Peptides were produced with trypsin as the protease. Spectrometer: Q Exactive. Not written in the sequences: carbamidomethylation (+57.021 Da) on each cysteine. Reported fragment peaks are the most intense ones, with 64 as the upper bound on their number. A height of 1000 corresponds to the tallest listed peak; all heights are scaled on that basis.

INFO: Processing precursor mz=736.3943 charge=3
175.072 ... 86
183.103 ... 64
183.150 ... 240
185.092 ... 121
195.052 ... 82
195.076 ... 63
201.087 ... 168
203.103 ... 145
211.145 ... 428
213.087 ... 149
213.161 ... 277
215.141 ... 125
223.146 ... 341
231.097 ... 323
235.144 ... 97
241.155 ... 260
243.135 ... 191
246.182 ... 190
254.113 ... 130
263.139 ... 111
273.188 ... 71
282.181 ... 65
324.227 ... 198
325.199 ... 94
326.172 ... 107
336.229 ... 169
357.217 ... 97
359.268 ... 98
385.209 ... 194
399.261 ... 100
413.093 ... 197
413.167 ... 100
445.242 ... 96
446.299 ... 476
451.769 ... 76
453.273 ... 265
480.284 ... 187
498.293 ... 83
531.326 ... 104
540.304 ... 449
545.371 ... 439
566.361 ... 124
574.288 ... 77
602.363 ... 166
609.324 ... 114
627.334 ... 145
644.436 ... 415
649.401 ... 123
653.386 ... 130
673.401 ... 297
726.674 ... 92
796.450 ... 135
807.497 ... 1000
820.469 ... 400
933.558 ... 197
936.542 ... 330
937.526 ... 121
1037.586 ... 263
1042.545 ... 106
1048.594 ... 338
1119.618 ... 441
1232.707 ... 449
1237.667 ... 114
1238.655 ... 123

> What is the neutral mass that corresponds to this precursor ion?
Applying (m/z − 1.00728) × 3 yields 2206.161 Da.

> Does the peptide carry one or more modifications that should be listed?
No modifications to list.

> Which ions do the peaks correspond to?
807.497 y(7) | 446.299 y(4) | 545.371 y(5) | 644.436 y(6) | 936.542 y(8) | 453.273 internal PLIE | 1037.586 y(9) | 324.227 internal PLI | 385.209 b(4) | 246.182 y(2) | 480.284 b(5)-H2O | 627.334 b(6) | 254.113 b(3)-H2O | 215.141 y(4)-NH3++ | 566.361 internal PLIEL | 609.324 b(6)-H2O | 1237.667 y(11) | 399.261 internal VVSL | 359.268 y(3) | 357.217 a(4) | 175.072 b(2) | 498.293 b(5) | 273.188 y(5)++

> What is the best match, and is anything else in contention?
#1 SSPLIELTEAETEYVVSLVK (99%)

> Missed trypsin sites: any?
Missed cleavages: none.

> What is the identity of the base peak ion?
m/z 807.497 = y(7); the last 7 residues (YVVSLVK), charge 1+.